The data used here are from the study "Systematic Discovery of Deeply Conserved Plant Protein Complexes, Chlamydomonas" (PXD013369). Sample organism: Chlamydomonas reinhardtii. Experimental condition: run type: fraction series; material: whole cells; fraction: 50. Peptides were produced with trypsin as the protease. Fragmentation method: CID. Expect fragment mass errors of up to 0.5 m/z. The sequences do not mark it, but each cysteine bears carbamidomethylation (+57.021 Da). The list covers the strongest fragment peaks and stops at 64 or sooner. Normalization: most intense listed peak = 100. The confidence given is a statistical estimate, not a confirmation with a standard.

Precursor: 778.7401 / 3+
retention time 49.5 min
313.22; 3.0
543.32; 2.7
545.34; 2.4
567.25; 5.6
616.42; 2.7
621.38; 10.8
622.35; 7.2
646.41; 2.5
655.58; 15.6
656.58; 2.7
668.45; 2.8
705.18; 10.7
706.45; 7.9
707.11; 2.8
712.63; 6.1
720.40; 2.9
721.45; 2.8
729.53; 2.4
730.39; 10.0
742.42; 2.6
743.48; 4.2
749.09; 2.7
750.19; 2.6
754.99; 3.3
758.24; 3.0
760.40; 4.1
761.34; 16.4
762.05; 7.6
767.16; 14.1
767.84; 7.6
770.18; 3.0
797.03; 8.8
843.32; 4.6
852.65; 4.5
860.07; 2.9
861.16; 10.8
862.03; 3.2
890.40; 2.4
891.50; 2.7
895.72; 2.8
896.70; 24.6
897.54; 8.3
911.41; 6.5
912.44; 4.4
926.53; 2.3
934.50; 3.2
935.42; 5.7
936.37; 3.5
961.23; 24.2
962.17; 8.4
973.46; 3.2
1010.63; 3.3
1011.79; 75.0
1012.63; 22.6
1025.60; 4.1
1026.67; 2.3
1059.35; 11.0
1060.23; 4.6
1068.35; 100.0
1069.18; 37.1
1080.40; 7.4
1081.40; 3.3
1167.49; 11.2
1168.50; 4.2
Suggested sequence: AQLTEAQALVAQHDELAAELGR (almost certain)
Formula: C99H164N30O35 | Error: +0.4 ppm | Intensity explained: 53% | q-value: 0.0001 | Precursor neutral mass: 2333.198 Da | Order taken from the database: A1-Q2, A11-H13, D14-E15, A18-R22
Peak identities: y20++ = 1068.35, y19++ = 1011.79, y17++ = 896.70, y18++ = 961.23, y14++ = 761.34, y12++ = 655.58, y16++ = 861.16, y13++ = 705.18, y15++ = 797.03, b10+ = 1025.60, y9+ = 973.46, b3+ = 313.22, b16++ = 860.07, b5+ = 543.32, y6+ = 616.42, b7+ = 742.42, y7+ = 729.53, y5+ = 545.34, b10+ isotope = 1026.67, b9+ = 926.53